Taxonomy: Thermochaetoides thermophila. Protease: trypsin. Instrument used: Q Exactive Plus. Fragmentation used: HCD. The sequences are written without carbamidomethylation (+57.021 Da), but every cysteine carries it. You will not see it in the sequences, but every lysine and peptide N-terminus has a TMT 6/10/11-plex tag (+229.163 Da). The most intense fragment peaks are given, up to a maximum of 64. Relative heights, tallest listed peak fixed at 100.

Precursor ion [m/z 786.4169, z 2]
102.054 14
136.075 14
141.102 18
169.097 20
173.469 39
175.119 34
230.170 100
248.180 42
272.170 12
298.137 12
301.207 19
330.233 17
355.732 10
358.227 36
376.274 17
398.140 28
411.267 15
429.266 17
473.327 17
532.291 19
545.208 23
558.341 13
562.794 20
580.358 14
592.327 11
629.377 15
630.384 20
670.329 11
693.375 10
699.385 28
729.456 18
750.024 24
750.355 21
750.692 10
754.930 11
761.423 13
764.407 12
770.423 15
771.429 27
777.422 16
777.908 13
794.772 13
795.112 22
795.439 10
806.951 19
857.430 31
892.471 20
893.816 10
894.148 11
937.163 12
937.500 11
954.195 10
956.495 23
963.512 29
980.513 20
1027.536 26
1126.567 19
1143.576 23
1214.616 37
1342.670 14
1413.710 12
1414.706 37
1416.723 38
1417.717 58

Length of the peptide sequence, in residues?
It contains 12 residues.

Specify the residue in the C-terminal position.
Arginine (R).

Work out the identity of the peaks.
136.075 (Imm-Y), 175.119 (y1), 230.170 (whole tag), 330.233 (a1), 358.227 (b1), 429.266 (b2), 592.327 (b3), 693.375 (b4), 764.407 (b5), 777.422 (parent-H2O^2), 777.908 (parent-NH3^2), 892.471 (b6), 963.512 (b7), 980.513 (y9), 1126.567 (b8), 1143.576 (y10), 1214.616 (y11)

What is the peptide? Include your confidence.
{"QAYTAQAYLSAR": "90%"}

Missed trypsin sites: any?
There are none.

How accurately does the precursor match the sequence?
The computed m/z is 786.4226; the error is therefore -7.2 ppm.

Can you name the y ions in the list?
y1, y9, y10 and y11.

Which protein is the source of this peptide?
Pre-mRNA-splicing factor SPF27 (CTHT_0052340, G0SDM8, Chaetomium thermophilum), residues 116 to 127.